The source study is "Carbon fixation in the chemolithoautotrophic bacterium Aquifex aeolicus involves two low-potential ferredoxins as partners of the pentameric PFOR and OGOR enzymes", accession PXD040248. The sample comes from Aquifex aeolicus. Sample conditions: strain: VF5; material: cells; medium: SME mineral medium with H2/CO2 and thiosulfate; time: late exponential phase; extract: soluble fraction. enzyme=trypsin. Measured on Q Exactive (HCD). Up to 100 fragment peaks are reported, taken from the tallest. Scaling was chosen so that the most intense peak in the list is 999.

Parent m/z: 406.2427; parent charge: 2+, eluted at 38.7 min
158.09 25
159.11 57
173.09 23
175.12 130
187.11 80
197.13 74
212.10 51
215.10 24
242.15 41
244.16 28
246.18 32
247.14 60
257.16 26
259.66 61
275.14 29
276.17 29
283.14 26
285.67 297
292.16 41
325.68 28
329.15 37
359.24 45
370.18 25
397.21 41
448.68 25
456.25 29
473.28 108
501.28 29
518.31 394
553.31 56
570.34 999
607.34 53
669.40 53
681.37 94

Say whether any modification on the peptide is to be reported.
Modifications to report: none.

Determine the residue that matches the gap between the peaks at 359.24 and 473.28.
Here the gap is 114.04, a match for asparagine (N) with its residue mass of 114.04.

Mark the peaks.
y1-NH3: 158.09
y1: 175.12
int VP: 197.13
int PN: 212.10
b3: 242.15
int PNA: 283.14
y5 2+: 285.67
y3: 359.24
y4-NH3: 456.25
y4: 473.28
y5-NH3: 553.31
y5: 570.34
y6: 669.40

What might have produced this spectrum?
1. AAVPNALR | 0.99